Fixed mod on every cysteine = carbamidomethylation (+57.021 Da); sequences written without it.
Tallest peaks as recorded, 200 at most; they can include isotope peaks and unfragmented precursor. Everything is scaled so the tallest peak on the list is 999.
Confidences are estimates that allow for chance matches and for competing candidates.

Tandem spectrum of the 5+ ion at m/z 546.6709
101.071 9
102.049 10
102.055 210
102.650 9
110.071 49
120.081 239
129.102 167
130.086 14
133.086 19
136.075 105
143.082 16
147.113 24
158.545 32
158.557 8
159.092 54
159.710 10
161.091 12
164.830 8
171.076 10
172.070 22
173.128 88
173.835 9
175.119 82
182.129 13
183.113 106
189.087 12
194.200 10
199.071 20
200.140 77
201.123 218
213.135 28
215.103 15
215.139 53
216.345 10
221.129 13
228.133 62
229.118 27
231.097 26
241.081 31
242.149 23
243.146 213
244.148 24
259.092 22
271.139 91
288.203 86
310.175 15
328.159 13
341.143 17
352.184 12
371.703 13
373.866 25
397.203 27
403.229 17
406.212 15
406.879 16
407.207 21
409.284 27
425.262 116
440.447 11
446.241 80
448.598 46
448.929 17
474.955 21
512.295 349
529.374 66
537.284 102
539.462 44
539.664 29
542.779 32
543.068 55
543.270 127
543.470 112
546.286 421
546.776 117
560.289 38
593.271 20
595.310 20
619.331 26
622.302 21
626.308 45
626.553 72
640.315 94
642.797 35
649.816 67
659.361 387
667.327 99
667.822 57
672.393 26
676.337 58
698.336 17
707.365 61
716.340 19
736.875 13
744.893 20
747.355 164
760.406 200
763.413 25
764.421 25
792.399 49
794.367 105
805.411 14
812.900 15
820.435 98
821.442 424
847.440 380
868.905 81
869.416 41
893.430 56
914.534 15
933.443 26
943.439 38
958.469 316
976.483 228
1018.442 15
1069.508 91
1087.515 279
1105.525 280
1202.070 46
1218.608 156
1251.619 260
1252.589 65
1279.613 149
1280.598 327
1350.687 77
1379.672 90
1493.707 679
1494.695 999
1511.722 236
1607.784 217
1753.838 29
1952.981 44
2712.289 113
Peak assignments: 101.071 = a1, 102.055 = imm E, 110.071 = imm H, 120.081 = imm F, 136.075 = imm Y, 159.092 = imm W, 161.091 = int. ST-28, 171.076 = int. ST-18, 175.119 = y1, 189.087 = int. ST, 200.140 = a2, 201.123 = int. DL-28, 213.135 = y3(2+), 215.103 = int. VD, 228.133 = b2, 229.118 = int. DL, 231.097 = int. EE-28, 241.081 = int. EE-18, 259.092 = int. EE, 288.203 = y2, 310.175 = b3-17, 352.184 = b6-18(2+), 371.703 = y6-18(2+), 406.879 = y10(3+), 425.262 = y3, 512.295 = y4, 543.068 = prec-18(5+), 543.270 = prec-17(5+), 543.470 = prec-17(5+) iso1, 560.289 = b9-18(2+), 640.315 = b10-18(2+), 659.361 = y5, 667.327 = y11(2+), 667.822 = y11(2+) iso1, 747.355 = b12-18(2+), 760.406 = y6, 812.900 = b13(2+), 847.440 = y7, 868.905 = b14-17(2+), 933.443 = b15-17(2+), 958.469 = y8-18, 976.483 = y8, 1087.515 = y9-18, 1105.525 = y9, 1202.070 = y19(2+), 1218.608 = y10, 1279.613 = b10-18, 1280.598 = b10-17, 1379.672 = b11-17, 1493.707 = b12-18, 1494.695 = b12-17, 1511.722 = b12, 1607.784 = b13-17, 1753.838 = b14
Best hit: QVVAWHRPYCVDLEESTFSHLR (almost certain, 99%)
Modifications: only the fixed ones
Chemical formula: C122H181N35O35S
Mass error: +0.0 ppm
Intensity explained: 65%
Organism: Homo sapiens
Order not fixed by the main ion series: Q1-V2, A4-V11

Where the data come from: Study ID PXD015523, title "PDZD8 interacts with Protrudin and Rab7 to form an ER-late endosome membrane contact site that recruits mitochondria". Sample origin: Homo sapiens. Protease: trypsin. Run on Q Exactive Plus. The peak lists were processed by MaxQuant, which moves fragments of known charge to their 1+ m/z.